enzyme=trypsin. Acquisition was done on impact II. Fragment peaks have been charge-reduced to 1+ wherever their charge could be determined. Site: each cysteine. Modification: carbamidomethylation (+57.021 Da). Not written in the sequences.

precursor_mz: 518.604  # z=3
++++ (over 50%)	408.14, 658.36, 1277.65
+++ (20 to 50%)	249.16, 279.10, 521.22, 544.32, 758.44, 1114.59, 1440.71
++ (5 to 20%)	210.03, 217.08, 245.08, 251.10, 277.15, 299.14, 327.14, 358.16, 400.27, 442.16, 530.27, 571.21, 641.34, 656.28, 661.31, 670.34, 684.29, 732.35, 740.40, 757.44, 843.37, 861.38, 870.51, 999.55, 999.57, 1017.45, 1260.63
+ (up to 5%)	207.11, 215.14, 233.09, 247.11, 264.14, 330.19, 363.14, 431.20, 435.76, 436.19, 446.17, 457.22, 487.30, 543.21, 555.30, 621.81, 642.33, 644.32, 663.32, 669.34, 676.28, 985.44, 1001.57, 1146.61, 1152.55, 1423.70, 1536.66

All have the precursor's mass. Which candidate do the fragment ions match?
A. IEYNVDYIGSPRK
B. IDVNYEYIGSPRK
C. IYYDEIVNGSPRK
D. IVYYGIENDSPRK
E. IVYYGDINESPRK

C, which is IYYDEIVNGSPRK.

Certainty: 0.99
Peak annotations: 217.08 is DE-CO internal; 245.08 is DE internal; 249.16 is a2; 251.10 is YD-CO internal; 277.15 is b2; 279.10 is YD internal; 299.14 is YY-CO internal; 327.14 is YY internal; 358.16 is DEI internal; 400.27 is y3; 408.14 is YDE internal; 435.76 is y8^2; 442.16 is YYD internal; 487.30 is y4; 521.22 is YDEI internal; 544.32 is y5; 571.21 is YYDE internal; 641.34 is y6-NH3; 658.36 is y6; 684.29 is b5; 740.40 is y7-NH3; 757.44 is y7; 870.51 is y8; 999.55 is y9; 1114.59 is y10; 1260.63 is y11-NH3; 1277.65 is y11; 1423.70 is y12-NH3; 1440.71 is y12